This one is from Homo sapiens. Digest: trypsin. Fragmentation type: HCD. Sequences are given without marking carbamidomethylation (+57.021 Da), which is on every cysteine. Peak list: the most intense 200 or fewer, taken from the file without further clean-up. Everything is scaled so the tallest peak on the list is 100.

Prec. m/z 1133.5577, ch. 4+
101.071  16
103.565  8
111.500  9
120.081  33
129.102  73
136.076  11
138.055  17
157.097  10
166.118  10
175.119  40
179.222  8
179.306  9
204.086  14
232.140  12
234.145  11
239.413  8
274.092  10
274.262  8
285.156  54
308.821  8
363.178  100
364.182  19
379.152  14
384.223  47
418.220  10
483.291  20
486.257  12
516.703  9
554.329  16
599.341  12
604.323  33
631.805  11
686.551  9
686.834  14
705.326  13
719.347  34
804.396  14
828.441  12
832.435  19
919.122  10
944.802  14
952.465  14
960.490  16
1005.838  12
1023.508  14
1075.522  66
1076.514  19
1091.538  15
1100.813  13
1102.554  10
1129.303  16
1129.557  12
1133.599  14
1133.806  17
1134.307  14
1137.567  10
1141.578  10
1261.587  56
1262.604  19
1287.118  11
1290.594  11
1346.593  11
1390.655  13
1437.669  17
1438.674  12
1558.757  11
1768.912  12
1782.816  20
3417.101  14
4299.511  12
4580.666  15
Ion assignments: 101.071 is immonium Q | 136.076 is immonium Y | 175.119 is y1 | 363.178 is y3 | 364.182 is y3 isotope | 486.257 is b4 | 599.341 is b5 | 604.323 is y5 | 719.347 is y6 | 832.435 is y7 | 960.490 is y8 | 1023.508 is y18^2 | 1075.522 is y9 | 1129.303 is prec-NH3^4 | 1129.557 is prec-NH3^4 isotope | 1261.587 is y10 | 1287.118 is b23^2
Candidate: KIEDLGAAMEEALILDN[+0.9840]KYTEHSTVGLAQQWDQLDQLGMR
Posterior probability: 0.55
Other possibilities: KIEDLGAAMEEALILDNKYTEHSTVGLAQQ[+0.9840]WDQLDQLGMR, probability 0.25; KIEDLGAAMEEALILDNKYTEHSTVGLAQQWDQLDQLGMR picked at isotope +1, probability 0.05; other, probability 0.15
Protein: Spectrin alpha chain, non-erythrocytic 1 (SPTAN1, Q13813)
Precursor neutral mass: 4530.202 Da